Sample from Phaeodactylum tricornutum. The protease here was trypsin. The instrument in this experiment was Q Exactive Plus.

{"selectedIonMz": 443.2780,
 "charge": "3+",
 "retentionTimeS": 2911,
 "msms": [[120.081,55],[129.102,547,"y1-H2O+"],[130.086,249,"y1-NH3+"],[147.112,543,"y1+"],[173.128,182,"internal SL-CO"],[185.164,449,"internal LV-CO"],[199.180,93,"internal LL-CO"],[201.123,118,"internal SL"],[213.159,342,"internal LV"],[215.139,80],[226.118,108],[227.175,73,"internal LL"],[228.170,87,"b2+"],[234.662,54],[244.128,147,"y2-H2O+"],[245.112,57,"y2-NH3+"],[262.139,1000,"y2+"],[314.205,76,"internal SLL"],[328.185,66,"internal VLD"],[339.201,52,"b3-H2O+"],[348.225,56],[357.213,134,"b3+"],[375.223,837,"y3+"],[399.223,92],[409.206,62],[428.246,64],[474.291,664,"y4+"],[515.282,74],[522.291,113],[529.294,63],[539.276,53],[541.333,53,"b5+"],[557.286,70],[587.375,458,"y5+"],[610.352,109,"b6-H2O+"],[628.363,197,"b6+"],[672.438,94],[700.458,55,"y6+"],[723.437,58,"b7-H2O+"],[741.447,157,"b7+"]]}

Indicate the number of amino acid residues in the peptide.
Peptide length = 12 residues.

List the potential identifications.
VKEIASLLVLDK (almost certain)

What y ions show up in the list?
y1, y2, y3, y4, y5 and y6.

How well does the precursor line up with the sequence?
The m/z calculates to 443.2780, so the error is -0.1 ppm.

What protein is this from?
AAA+ ATPase domain-containing protein (PHATRDRAFT_42728, B7FPB9), residues 237 to 248.

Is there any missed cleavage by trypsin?
Number missed: 1, directly after K2.